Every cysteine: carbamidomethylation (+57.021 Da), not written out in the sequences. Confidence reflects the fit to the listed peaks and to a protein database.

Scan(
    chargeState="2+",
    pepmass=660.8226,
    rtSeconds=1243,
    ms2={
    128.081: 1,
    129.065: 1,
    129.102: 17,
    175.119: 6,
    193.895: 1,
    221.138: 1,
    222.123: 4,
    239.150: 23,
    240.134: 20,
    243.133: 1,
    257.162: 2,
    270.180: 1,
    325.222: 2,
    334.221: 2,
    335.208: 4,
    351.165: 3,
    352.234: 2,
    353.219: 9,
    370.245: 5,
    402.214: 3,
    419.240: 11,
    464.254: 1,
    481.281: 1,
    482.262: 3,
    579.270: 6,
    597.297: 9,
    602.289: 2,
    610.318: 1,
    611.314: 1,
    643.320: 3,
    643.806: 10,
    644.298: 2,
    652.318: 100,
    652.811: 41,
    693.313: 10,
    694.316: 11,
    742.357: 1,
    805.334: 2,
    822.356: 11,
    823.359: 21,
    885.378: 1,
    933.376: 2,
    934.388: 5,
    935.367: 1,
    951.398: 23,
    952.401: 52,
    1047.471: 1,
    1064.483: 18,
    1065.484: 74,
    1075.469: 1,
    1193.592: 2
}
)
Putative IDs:
1. QKIEENCPFR | 0.99
Matched intensity: 30% | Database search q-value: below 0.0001 | Protein match: Tryptophan--tRNA ligase, cytoplasmic (TGME49_288360, A0A125YPR4) | Position in protein: 150-159 | Taxon: Toxoplasma gondii
Interpreted peaks:
239.15 → b2-H2O
951.40 → y7
240.13 → b2-NH3
1064.48 → y8
822.36 → y6
419.24 → y3
693.31 → y5
353.22 → b3-NH3
579.27 → y4
175.12 → y1
370.25 → b3
482.26 → b4-NH3
402.21 → y3-NH3
352.23 → b3-H2O
257.16 → b2
805.33 → y6-NH3
885.38 → b7-NH3
610.32 → b5-H2O
243.13 → int IE
481.28 → b4-H2O

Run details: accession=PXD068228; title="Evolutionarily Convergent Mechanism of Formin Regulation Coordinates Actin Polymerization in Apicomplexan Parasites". The analysed material came from Toxoplasma gondii ME49. Sample conditions: strain: ME49; extract: in-gel tryptic digest. For digestion, trypsin was used. Analysis was carried out on Orbitrap Eclipse.